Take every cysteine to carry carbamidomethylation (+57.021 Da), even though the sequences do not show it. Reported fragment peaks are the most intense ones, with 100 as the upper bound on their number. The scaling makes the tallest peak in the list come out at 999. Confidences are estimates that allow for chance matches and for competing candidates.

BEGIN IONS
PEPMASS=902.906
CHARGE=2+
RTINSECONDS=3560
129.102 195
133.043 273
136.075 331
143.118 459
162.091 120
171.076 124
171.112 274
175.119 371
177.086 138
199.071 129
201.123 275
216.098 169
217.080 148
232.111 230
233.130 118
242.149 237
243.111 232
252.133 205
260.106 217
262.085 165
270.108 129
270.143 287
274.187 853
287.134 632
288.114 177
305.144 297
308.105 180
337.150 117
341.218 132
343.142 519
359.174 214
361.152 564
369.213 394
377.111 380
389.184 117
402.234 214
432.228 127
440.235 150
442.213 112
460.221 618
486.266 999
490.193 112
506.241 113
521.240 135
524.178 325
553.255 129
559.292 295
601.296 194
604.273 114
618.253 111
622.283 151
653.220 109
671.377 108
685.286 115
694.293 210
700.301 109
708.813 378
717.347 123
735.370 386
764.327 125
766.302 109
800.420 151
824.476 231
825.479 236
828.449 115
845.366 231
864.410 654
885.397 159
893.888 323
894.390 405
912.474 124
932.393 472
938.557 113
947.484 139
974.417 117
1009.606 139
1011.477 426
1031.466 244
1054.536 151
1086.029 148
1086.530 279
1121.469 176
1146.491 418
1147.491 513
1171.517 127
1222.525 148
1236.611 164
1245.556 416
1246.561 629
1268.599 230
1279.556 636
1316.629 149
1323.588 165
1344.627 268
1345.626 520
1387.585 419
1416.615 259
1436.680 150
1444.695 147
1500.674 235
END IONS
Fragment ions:
imm. C(cam)	133.04
y2	177.09
y3-H2O	287.13
y3-NH3	288.11
y3	305.14
internal CTD	377.11
internal CTDI	490.19
b9 2+	506.24
b5	521.24
internal FCTD	524.18
b6-H2O	604.27
b6	622.28
b12-H2O 2+	685.29
b12 2+	694.29
b7-H2O	717.35
b7	735.37
b8	864.41
parent-H2O 2+	893.89
parent-NH3 2+	894.39
b9-CH4SO	947.48
b9	1011.48
b10	1171.52
b12-CH4SO	1323.59
b12	1387.59
b13	1500.67
Leading candidate: KM[Oxidation]SGTTLEFCTDIQSA
Est. probability: 99%
Calculated monoisotopic mass: 1803.8019 Da | Share of listed intensity explained: 26% | Cleavages seen: 9 of 15 | Protein: Sulfotransferase 1B1 (Sult1b1, Q9QWG7) | Taxon: Mus musculus | Observed mass: 1803.797 Da

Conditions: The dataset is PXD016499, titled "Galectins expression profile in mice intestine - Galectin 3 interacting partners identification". Organism(s): Mus musculus. The sample: strain: C57BL/6; material: jejunum enterocytes. Enzymatic digestion was performed using trypsin. Acquired with HCD fragmentation.